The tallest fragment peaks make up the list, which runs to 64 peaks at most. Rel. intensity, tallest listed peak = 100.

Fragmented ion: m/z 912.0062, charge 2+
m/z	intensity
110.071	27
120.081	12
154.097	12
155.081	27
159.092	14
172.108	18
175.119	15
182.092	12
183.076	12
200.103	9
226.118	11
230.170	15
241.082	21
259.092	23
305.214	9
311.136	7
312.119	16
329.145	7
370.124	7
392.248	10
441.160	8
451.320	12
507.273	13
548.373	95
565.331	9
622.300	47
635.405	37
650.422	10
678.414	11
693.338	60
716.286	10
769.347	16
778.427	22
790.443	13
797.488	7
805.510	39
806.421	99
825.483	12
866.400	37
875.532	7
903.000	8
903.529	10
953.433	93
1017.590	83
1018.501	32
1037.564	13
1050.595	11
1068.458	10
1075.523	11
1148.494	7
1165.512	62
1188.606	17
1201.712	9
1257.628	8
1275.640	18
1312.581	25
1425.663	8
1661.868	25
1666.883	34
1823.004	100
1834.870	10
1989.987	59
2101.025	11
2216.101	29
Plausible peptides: {"[+304.2071]-SDDALPDGLSPK[+304.2071]": "99%"}
Elemental formula: C67[13C]14H133N15[15N]4O27
Mass error: +0.5 ppm
Explained intensity: 47%
Observed mass: 1821.998 Da
Residues the ladder does not order: P6-D7
Ions assigned: y1+ at 451.320; y2+ at 548.373; y3+ at 635.405; y5+ at 805.510; y7+ at 1017.590; y9+ at 1201.712; b1+ at 392.248; b2+ at 507.273; b3+ at 622.300; b4+ at 693.338; b5+ at 806.421; b7+ at 1018.501; b8+ at 1075.523; b9+ at 1188.606; b10+ at 1275.640; b10-H2O+ at 1257.628; a5+ at 778.427; p-H2O++ at 903.000; p+ at 1823.004; whole tag at 305.214

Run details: The sample derives from Rattus norvegicus. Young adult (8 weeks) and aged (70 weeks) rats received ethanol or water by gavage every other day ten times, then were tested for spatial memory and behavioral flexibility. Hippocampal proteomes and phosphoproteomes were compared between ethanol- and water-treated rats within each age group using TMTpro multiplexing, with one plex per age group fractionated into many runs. Sample conditions: material: hippocampus; time: young adult (8 weeks old at start); tmt mix: ethanol gavage and water gavage rats; fraction: 17. Proteins were proteolysed with trypsin. Instrument used: Q Exactive HF.